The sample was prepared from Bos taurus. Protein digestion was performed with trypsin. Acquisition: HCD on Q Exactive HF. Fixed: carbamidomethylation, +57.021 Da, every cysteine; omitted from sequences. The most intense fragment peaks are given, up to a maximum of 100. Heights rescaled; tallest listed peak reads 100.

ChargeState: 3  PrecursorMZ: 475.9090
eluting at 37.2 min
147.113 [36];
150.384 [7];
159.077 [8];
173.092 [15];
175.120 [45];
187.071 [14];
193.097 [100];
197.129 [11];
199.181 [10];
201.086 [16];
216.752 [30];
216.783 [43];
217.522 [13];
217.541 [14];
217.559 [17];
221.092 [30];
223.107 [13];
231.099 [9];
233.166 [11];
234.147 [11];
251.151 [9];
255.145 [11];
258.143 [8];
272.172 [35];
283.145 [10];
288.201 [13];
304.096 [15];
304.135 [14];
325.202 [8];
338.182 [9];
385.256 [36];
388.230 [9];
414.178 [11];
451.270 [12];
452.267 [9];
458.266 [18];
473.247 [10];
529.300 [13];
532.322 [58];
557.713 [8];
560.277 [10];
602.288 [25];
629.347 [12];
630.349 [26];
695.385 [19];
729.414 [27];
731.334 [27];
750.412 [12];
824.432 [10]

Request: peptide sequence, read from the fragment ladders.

Neutral mass 1424.705 Da (precursor m/z 475.9090, 3+).

y ions, from the C-terminus, starting at water plus a proton (19.018):
y1 175.120: +156.102 = R
y2 272.172: +97.052 = P
y3 385.256: +113.084 = L/I
y4 532.322: +147.066 = F
y5 695.385: +163.063 = Y
y6 824.432: +129.047 = E
MH+ exceeds the last y ion by 601.28, corresponding to a stretch that the mass alone does not identify

b series from the N-terminal end, starting value H+ (1.007):
b? 473.247: +472.240 = a stretch that the mass alone does not identify
b? 602.288: +129.041 = E
b? 731.334: +129.046 = E

That gives [472.240 Da]EEYFLPR; these steps do not settle the rest. Leu and Ile weigh the same, so both are written L.

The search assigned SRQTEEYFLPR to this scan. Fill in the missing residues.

- SRQT: calculated 472.239, observed 472.240
Total: 1424.705 Da calculated, 1424.705 Da from the precursor.

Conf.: almost certain
Marked peaks: 175.120 [y(1)+]; 272.172 [y(2)+]; 385.256 [y(3)+]; 532.322 [y(4)+]; 695.385 [y(5)+]; 824.432 [y(6)+]; 473.247 [b(4)+]; 602.288 [b(5)+]; 731.334 [b(6)+]; 255.145 [y(2)-NH3+]